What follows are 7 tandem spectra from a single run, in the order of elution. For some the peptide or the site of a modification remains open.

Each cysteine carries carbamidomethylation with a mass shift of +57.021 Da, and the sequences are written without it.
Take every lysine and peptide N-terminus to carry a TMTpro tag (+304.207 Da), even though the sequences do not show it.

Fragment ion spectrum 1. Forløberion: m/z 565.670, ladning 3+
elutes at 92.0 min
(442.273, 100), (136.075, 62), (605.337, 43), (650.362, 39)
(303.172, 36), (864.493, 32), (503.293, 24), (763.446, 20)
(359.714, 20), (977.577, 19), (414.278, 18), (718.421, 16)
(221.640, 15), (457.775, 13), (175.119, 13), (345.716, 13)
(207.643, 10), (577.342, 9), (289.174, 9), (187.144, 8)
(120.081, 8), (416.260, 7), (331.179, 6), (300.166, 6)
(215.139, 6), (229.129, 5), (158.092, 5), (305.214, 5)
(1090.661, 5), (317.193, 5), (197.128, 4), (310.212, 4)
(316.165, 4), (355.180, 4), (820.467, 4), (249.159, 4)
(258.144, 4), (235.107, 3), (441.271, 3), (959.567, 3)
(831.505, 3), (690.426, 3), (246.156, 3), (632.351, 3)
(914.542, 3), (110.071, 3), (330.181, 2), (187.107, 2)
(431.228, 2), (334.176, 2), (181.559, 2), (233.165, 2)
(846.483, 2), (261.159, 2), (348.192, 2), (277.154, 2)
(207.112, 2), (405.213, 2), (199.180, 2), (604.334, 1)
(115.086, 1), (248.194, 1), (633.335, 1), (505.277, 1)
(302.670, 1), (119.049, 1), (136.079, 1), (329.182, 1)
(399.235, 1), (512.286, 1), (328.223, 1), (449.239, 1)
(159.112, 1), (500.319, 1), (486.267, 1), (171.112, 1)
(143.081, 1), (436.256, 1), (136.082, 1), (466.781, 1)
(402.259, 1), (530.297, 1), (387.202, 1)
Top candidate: HYLLTLFSVAAR
Confidence: 99%
Not ruled out: nothing close
What each peak is:
b1: 442.273
imm. Y: 136.075
b2: 605.337
y6: 650.362
b2^2: 303.172
y8: 864.493
y5: 503.293
y7: 763.446
b3^2: 359.714
y9: 977.577
a1: 414.278
b3: 718.421
b1^2: 221.640
b5-H2O^2: 457.775
y1: 175.119
a2: 577.342
int. LT-CO: 187.144
imm. F: 120.081
y4: 416.260
y3-NH3: 300.166
int. LT: 215.139
y2-NH3: 229.129
y1-NH3: 158.092
intact tag: 305.214
y10: 1090.661
y3: 317.193
int. LT-H2O: 197.128
int. LLT-H2O: 310.212
int. FSV-H2O: 316.165
int. YL-CO: 249.159
int. SVA: 258.144
int. FS: 235.107
y9-H2O: 959.567
b4: 831.505
a3: 690.426
y2: 246.156
y6-H2O: 632.351
b5-H2O: 914.542
imm. H: 110.071
int. LFS-H2O: 330.181
int. SV: 187.107
int. FSV: 334.176
int. LF-CO: 233.165
y8-H2O: 846.483
int. LF: 261.159
int. LFS: 348.192
int. YL: 277.154
int. FS-CO: 207.112
int. FSVA: 405.213
int. AA-CO: 115.086
y6-NH3: 633.335
int. SVAA: 329.182
y4-NH3: 399.235
int. LLT: 328.223
int. TLFS: 449.239
int. SV-CO: 159.112
y5-NH3: 486.267
int. VA: 171.112
int. AA: 143.081
b5^2: 466.781

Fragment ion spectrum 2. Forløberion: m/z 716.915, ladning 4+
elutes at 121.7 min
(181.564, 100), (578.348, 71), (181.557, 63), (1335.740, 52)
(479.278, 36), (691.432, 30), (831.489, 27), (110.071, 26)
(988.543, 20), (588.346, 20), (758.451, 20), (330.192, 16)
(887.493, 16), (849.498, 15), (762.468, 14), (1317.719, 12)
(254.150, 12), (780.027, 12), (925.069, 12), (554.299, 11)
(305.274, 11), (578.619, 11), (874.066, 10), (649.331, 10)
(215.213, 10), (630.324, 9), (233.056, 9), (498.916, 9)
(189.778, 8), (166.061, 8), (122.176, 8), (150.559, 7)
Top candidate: SSVIASLLFAVHPIHTEAVTGVVGR
Confidence: 90%
Not ruled out: nothing close
What each peak is:
b3: 578.348
y13: 1335.740
b2: 479.278
b4: 691.432
b6-H2O: 831.489
imm. H: 110.071
y10: 988.543
y6: 588.346
y8: 758.451
y9: 887.493
b6: 849.498
b5: 762.468
y13-H2O: 1317.719
y11-H2O^2: 554.299
int. PIHTEA: 649.331

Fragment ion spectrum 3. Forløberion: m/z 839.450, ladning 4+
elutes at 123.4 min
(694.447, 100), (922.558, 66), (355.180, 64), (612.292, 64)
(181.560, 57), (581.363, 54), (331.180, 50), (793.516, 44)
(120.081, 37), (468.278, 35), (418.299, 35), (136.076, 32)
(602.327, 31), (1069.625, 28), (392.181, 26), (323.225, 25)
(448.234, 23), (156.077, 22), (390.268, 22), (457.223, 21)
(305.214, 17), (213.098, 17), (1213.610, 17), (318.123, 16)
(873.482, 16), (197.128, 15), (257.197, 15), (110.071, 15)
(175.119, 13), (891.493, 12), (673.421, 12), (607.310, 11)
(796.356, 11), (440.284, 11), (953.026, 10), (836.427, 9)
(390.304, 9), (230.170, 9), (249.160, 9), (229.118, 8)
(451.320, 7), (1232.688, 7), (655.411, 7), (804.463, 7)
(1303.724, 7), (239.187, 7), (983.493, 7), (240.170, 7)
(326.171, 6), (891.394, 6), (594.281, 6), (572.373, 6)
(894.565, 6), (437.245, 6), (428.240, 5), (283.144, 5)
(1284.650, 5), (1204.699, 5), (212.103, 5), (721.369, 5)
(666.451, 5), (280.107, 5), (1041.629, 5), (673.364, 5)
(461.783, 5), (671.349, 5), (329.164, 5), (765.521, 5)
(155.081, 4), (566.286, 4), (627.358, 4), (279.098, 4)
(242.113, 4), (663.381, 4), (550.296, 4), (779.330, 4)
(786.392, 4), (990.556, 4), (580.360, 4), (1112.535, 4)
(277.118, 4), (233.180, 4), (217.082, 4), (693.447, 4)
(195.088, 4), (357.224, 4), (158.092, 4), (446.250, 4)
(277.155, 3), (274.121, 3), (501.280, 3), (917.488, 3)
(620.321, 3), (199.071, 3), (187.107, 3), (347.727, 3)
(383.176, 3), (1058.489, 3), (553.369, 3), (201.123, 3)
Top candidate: no reliable match

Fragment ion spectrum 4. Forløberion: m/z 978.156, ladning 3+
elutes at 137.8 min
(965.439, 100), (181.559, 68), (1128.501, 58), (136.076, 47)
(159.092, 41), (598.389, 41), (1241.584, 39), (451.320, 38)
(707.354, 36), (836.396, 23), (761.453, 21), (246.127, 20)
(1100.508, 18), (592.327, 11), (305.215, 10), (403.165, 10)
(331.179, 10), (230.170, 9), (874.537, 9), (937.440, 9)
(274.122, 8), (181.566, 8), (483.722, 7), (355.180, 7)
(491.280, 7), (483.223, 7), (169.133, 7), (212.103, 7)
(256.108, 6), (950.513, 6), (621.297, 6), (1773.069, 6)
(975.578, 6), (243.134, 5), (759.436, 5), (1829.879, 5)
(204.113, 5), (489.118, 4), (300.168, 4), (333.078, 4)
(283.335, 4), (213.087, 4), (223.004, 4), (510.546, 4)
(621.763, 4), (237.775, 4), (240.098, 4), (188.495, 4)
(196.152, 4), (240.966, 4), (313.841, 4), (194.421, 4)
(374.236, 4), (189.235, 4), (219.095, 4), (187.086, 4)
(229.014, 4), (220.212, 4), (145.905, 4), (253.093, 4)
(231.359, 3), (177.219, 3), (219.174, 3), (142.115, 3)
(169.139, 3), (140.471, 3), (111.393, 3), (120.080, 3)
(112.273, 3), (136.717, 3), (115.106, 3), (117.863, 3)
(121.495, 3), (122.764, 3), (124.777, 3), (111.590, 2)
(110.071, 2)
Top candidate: GETDEEYLWCIEQTLYFK
Confidence: 99%
Not ruled out: nothing close
What each peak is:
b6: 965.439
b7: 1128.501
imm. Y: 136.076
imm. W: 159.092
y2: 598.389
b8: 1241.584
y1: 451.320
b4: 707.354
b5: 836.396
y3: 761.453
int. CI-CO: 246.127
a7: 1100.508
b3: 592.327
intact tag: 305.215
int. CIE: 403.165
y4: 874.537
a6: 937.440
int. CI: 274.122
b2: 491.280
y5: 975.578
int. IE: 243.134
int. LW: 300.168
imm. F: 120.080

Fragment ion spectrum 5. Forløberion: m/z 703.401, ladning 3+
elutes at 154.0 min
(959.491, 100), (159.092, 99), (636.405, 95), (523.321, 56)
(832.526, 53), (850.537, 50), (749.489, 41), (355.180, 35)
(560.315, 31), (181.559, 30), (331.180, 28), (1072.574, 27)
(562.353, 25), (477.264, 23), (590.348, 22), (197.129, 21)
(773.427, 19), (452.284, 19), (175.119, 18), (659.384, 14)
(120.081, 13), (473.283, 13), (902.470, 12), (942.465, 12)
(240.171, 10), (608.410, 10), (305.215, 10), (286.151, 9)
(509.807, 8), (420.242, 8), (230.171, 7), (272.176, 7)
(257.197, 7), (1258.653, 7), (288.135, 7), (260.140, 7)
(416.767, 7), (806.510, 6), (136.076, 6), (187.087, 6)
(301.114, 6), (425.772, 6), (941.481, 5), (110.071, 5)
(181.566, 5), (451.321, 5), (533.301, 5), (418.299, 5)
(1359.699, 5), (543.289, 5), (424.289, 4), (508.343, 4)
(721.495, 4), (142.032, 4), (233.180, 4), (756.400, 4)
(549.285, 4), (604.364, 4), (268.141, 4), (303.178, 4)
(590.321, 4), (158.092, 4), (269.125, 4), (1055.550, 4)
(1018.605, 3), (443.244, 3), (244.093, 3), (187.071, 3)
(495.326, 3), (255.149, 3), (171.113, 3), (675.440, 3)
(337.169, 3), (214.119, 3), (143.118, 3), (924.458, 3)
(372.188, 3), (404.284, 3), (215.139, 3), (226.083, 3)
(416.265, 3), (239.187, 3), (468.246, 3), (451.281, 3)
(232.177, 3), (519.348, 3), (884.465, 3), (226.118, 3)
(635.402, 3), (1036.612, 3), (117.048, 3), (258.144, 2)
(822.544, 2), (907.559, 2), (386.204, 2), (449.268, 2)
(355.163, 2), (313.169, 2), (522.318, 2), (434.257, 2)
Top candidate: FALITWIGENVSGLQR
Confidence: 99%
Not ruled out: nothing close
What each peak is:
y9: 959.491
imm. W: 159.092
b3: 636.405
b2: 523.321
b5-H2O: 832.526
b5: 850.537
b4: 749.489
y5: 560.315
y10: 1072.574
int. IT-H2O: 197.129
y7: 773.427
b1: 452.284
y1: 175.119
y6: 659.384
imm. F: 120.081
y4: 473.283
y8: 902.470
y9-NH3: 942.465
a3: 608.410
intact tag: 305.215
y2-NH3: 286.151
y11: 1258.653
int. TW: 288.135
int. TW-CO: 260.140
int. GEN: 301.114
y9-H2O: 941.481
y12: 1359.699
y5-NH3: 543.289
a1: 424.289
a4: 721.495
y7-NH3: 756.400
y2: 303.178
y1-NH3: 158.092
y10-NH3: 1055.550
b6-H2O: 1018.605
int. EN: 244.093
int. GE: 187.071
a2: 495.326
int. IG: 171.113
int. NV: 214.119
int. IG-CO: 143.118
int. IT: 215.139
int. EN-H2O: 226.083
y3: 416.265
y8-H2O: 884.465
b6: 1036.612
int. SGL: 258.144
a5: 822.544
int. SGLQ: 386.204

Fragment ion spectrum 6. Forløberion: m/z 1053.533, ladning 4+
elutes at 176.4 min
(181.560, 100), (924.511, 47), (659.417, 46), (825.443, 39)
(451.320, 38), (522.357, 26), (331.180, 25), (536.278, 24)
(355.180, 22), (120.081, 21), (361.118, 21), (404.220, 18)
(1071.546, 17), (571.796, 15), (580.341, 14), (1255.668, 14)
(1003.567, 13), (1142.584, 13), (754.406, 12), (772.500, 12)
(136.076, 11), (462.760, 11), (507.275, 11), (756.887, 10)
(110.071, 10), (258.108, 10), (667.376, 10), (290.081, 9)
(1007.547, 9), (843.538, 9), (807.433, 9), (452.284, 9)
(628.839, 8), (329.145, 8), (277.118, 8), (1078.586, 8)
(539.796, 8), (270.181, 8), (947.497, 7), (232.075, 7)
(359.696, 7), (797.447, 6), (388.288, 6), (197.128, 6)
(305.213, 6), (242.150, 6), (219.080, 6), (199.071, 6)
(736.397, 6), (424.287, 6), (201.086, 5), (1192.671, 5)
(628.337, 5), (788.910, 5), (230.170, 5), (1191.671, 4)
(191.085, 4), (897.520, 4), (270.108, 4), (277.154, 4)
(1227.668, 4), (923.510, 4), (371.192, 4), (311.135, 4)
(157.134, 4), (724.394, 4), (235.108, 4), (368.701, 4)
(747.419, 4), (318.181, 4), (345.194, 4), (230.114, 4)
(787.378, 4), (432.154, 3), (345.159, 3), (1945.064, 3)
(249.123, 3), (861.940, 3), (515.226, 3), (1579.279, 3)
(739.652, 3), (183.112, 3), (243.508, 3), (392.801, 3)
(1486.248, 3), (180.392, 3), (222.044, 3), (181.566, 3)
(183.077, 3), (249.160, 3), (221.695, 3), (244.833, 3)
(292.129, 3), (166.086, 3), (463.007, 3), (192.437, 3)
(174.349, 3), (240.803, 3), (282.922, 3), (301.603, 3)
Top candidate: FQSSAVM(ox)ALQEACEAYLVGLFEDTNLCAIHAK
Confidence: 99%
Not ruled out: nothing close
What each peak is:
b6: 924.511
y3: 659.417
b5: 825.443
y1: 451.320
y2: 522.357
imm. F: 120.081
int. EAC: 361.118
b7: 1071.546
b2: 580.341
b9: 1255.668
y6: 1003.567
b8: 1142.584
b4: 754.406
y4: 772.500
imm. Y: 136.076
imm. H: 110.071
int. QE: 258.108
b3: 667.376
int. CE: 290.081
b7-CH4SO: 1007.547
y5: 843.538
b5-H2O: 807.433
b1: 452.284
int. QEA: 329.145
int. FE: 277.118
b8-CH4SO: 1078.586
int. LVG: 270.181
int. AC: 232.075
a5: 797.447
intact tag: 305.213
int. LQ: 242.150
int. M(ox)A: 219.080
b4-H2O: 736.397
a1: 424.287
int. EA: 201.086
b9-CH4SO M+1: 1192.671
b9-CH4SO: 1191.671
int. M(ox)A-CO: 191.085
int. YL: 277.154
a9: 1227.668
int. LQE: 371.192
int. QEA-H2O: 311.135
int. AY: 235.108
int. GLF: 318.181
int. QE-CO: 230.114
int. ACEA: 432.154
int. LCA: 345.159
int. FE-CO: 249.123
y12^2: 861.940
int. EA-H2O: 183.077
int. YL-CO: 249.160

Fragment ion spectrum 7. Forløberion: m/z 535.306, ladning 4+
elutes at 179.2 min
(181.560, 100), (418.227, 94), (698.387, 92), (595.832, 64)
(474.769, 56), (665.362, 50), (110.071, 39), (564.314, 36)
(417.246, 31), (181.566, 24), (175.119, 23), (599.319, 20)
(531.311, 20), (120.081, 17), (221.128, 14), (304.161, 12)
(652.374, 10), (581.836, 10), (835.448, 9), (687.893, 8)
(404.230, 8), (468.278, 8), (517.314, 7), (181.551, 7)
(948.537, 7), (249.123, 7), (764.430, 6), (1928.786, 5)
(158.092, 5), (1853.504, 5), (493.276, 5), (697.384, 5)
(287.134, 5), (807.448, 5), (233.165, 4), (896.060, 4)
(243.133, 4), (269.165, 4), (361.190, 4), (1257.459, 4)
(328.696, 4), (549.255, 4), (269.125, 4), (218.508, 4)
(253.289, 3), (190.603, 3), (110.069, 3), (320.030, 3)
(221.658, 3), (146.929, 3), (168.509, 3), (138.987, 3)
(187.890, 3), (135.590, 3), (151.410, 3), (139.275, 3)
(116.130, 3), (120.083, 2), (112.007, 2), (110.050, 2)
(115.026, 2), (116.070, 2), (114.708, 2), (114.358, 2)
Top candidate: YMVHLLELAVTFIER
Confidence: 99%
Not ruled out: nothing close
What each peak is:
b4^2: 418.227
b3: 698.387
b7^2: 595.832
b5^2: 474.769
y5: 665.362
imm. H: 110.071
y4: 564.314
y3: 417.246
y1: 175.119
b2: 599.319
b6^2: 531.311
imm. F: 120.081
int. TF-CO: 221.128
y2: 304.161
b8^2: 652.374
b4: 835.448
b9^2: 687.893
b1: 468.278
b5: 948.537
int. TF: 249.123
y6: 764.430
y1-NH3: 158.092
int. HLLE: 493.276
y2-NH3: 287.134
a4: 807.448
int. LE: 243.133

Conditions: The sample derives from Homo sapiens. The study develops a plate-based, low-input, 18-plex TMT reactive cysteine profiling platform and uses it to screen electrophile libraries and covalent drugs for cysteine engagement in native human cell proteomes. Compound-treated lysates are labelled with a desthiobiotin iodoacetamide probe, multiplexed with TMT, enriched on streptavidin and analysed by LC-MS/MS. Peptides were generated by digestion with trypsin. Run on Orbitrap Eclipse, fragmented with HCD.